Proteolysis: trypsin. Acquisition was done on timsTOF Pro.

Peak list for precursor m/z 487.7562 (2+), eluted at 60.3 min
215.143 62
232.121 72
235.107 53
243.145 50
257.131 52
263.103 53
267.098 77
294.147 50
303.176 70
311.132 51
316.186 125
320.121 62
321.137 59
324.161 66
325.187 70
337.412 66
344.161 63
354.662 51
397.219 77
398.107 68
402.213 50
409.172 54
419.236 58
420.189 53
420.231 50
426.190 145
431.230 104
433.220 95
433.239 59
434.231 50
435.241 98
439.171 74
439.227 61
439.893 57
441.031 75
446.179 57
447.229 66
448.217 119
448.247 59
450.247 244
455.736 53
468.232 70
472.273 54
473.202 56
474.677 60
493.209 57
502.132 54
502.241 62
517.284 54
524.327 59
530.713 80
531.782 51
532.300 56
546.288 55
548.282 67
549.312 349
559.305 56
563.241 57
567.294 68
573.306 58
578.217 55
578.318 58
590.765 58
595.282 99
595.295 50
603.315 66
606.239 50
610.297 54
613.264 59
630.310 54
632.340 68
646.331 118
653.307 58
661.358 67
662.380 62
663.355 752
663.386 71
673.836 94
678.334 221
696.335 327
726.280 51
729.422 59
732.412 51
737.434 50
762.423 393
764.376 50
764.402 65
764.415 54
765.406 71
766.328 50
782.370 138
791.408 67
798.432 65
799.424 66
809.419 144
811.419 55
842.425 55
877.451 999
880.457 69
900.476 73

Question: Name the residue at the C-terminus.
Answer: Arginine, R.

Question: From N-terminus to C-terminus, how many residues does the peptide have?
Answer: 8 residues.

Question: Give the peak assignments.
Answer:
- y2 +QR, 303.176
- y3 +F, 450.247
- y4 +V, 549.312
- y5 +N, 663.355
- y6 +V, 762.423
- y7 +D, 877.451
- y7^2+, 439.227
- y3-17, 433.220
- y5-17, 646.331
- b3-18, 294.147
- b4-17, 409.172

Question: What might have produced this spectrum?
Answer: PDVNVFQR, probability 99%

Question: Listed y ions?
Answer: y2, y3, y4, y5, y6 and y7.